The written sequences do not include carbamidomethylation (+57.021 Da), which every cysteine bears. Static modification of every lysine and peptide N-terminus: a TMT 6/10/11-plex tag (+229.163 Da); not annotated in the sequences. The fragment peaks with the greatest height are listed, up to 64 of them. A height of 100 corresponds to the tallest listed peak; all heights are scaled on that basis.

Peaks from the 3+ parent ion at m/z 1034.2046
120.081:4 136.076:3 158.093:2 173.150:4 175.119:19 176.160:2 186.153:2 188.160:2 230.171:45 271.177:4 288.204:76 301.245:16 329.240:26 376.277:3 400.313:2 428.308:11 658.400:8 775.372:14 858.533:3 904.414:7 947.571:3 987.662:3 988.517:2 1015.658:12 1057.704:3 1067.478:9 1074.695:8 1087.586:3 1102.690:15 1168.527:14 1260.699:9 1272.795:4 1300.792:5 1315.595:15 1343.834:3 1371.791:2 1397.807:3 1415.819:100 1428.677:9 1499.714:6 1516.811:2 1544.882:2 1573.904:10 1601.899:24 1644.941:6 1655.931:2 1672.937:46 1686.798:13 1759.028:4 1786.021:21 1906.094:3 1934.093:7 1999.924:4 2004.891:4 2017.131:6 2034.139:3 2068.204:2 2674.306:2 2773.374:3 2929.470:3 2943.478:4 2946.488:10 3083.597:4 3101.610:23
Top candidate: VVTEKSPTDWALFTYEGNSNDIR (confidence 0.99)
PTMs: only the fixed ones
Share of listed intensity explained: 80%
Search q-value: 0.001
Source protein: Drebrin-like protein (DBNL, Q9UJU6)
Neutral mass: 3099.592 Da
Annotated peaks: 1415.819 [b9] | 288.204 [y2] | 1672.937 [b11] | 230.171 [cleaved tag] | 329.240 [b1] | 1601.899 [b10] | 1786.021 [b12] | 175.119 [y1] | 301.245 [a1] | 1102.690 [b6] | 1315.595 [y11] | 775.372 [y7] | 1168.527 [y10] | 1015.658 [b5] | 428.308 [b2] | 1573.904 [a10] | 1428.677 [y12] | 1067.478 [y9] | 658.400 [b4] | 1074.695 [a6] | 904.414 [y8] | 1644.941 [a11] | 1499.714 [y13] | 1300.792 [b8] | 1272.795 [a8] | 271.177 [y2-NH3] | 120.081 [imm F] | 1397.807 [b9-H2O] | 136.076 [imm Y] | 987.662 [a5] | 2034.139 [b14] | 400.313 [a2] | 158.093 [y1-NH3]

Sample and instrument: The sample was obtained from Homo sapiens. Conditions of this sample: strain: iPSC line with NKX2-1 GFP and SFTPC tdTomato reporters; material: iPSC-derived alveolar epithelial type 2 cells; genotype: doxycycline-inducible KRAS G12D in AAVS1; extract: whole proteome; tmt mix: doxycycline vs vehicle. Proteins were proteolysed with trypsin. The experiment used Q Exactive HF-X as its mass spectrometer. Peaks come from MaxQuant's processed lists, in which most multiply charged fragments are given as 1+.